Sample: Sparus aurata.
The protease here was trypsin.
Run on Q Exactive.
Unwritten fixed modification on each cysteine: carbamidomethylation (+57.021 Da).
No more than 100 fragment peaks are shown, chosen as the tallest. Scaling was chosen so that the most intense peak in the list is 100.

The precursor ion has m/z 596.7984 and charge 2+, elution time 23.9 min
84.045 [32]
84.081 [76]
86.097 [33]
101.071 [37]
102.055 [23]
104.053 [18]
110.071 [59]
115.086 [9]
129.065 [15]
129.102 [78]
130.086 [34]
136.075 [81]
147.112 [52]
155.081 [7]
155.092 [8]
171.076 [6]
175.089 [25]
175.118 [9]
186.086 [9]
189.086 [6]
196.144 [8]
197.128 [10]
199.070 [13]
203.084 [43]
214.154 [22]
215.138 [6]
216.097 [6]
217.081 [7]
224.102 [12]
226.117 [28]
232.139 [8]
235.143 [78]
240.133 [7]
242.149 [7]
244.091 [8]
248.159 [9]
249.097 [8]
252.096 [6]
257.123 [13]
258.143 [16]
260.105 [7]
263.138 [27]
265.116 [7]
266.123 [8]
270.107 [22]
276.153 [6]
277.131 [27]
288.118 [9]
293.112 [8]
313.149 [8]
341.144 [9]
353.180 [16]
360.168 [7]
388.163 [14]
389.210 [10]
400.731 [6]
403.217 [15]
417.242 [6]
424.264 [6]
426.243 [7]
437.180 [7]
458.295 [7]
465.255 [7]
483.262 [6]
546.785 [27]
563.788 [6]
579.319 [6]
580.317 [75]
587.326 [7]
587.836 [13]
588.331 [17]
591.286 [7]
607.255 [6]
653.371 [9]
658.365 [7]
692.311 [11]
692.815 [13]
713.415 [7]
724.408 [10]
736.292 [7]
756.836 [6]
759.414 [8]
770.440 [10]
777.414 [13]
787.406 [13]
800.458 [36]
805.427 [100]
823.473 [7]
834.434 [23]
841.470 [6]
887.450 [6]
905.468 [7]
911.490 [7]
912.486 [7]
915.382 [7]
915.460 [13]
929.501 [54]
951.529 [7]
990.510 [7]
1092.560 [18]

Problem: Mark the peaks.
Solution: 175.118 -> y1; 232.139 -> y2; 426.243 -> y4; 483.262 -> y5; 580.317 -> y6; 805.427 -> y8; 403.217 -> y8 2+; 990.510 -> y10; 203.084 -> b2; 260.105 -> b3; 388.163 -> b4; 692.311 -> b7-H2O; 175.089 -> a2; 360.168 -> a4; 84.045 -> imm(Q-NH3); 101.071 -> imm(Q); 104.053 -> imm(M)

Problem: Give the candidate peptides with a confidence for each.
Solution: MAGQPQPGPPGR
Estimated probability: 99%
Likely also present: RPAVYAEQHESDEEK, charge 3, m/z 596.61; its peaks: 147.112 -> y1; 276.153 -> y2; 424.264 -> b4; 587.326 -> b5; 607.255 -> y5; 658.365 -> b6; 736.292 -> y6; 787.406 -> b7; 915.460 -> b8